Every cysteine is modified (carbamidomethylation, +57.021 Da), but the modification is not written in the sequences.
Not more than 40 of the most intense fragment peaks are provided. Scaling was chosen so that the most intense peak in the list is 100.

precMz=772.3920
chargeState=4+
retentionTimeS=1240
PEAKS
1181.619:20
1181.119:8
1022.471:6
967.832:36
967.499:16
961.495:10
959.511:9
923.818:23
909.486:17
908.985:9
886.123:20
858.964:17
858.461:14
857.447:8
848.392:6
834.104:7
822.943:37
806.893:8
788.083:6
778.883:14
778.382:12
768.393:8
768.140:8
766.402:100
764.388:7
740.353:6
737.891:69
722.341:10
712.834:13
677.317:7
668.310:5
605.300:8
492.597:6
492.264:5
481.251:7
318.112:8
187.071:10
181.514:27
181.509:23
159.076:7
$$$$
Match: GEMLSAHPQAFTTALGPPRPPPLDSQTNR
Match confidence: fairly confident
Modifications: none; Elemental formula: C134H212N40O42S; Monoisotopic mass: 3085.5404 Da; Bond coverage: 12 of 28; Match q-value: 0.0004; Protein match: Spermatogenesis-associated protein 17 (CHLRE_11g482300v5, A0A2K3D8V0); Protein's organism: Chlamydomonas reinhardtii; Precursor neutral mass: 3085.539 Da; Stretches of unproven order: G1-E2, S5-H7, P8-A10, P17-D24, S25-R29
Peak assignments: a2 = 159.076, b2 = 187.071, b3 = 318.112, y13+++ = 492.264, y13+++ isotope = 492.597, y5 = 605.300, b13-H2O++ = 677.317, b14-H2O++ = 712.834, y13++ = 737.891, y14++ = 766.402, precursor-NH3++++ = 768.140, precursor-NH3++++ isotope = 768.393, b15++ = 778.382, b15++ isotope = 778.883, b16++ = 806.893, y15++ = 822.943, y16++ = 858.461, y16++ isotope = 858.964, y25+++ = 886.123, y17++ = 908.985, y17++ isotope = 909.486, y26+++ = 923.818, y18++ = 959.511, y27+++ = 967.499, y27+++ isotope = 967.832, b10 = 1022.471, y22++ = 1181.119, y22++ isotope = 1181.619

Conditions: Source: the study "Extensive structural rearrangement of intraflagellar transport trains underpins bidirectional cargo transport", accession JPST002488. The sample originates from Chlamydomonas reinhardtii. Experimental condition: strain: CC-4422 (dhc1b-3, mt+); genotype: dhc1b-3 temperature-sensitive dynein-2 heavy chain mutant; material: cilia; treatment: 34 °C for 10 hours, in situ DSSO cross-linking; medium: Tris-acetate-phosphate (TAP); extract: DSSO cross-linked peptides, size exclusion chromatography fraction; fraction: SEC A4. The digestion used trypsin. Instrument = Orbitrap Eclipse.